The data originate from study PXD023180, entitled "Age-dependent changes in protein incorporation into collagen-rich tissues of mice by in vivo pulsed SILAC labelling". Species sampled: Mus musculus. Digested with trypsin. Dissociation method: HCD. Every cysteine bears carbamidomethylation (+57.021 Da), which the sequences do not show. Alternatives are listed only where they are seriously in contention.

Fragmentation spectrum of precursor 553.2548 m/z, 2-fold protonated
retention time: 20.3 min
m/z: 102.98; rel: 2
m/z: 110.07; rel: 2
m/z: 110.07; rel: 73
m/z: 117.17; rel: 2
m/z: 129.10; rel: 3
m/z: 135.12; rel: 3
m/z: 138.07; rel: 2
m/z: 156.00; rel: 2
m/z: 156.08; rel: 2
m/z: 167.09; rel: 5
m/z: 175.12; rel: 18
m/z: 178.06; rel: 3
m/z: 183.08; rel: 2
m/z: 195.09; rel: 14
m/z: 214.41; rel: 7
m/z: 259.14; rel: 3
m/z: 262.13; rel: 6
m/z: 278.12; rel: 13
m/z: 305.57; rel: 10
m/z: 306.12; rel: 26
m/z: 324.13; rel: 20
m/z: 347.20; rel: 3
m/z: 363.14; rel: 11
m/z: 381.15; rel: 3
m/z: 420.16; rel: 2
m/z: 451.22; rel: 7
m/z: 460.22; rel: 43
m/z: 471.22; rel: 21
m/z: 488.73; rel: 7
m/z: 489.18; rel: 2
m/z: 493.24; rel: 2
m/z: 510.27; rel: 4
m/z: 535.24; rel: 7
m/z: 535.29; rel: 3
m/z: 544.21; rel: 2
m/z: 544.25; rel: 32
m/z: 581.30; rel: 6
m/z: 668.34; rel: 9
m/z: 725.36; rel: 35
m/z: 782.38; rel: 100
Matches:
* EGHGGSAYATR (very strong, 99%)
PTMs: none
Matched intensity: 82%
Cleavages seen: 9 of 10
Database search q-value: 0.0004
Protein match: Matrix extracellular phosphoglycoprotein (Mepe, Q8K4L6)
Location: 244-254
Organism: Mus musculus
Neutral mass: 1104.495 Da
Residues the ladder does not order: A9-T10
Fragment ions: 782.38: y8; 110.07: immonium H; 460.22: y9 2+; 725.36: y7; 544.25: precursor-H2O 2+; 306.12: b3-H2O; 324.13: b3; 175.12: y1; 195.09: internal-GH; 363.14: b4-H2O; 668.34: y6; 451.22: y9-H2O 2+; 488.73: y10 2+; 581.30: y5; 167.09: internal-GH-CO; 510.27: y4; 347.20: y3; 381.15: b4; 259.14: y2-NH3; 420.16: b5-H2O; 493.24: y4-NH3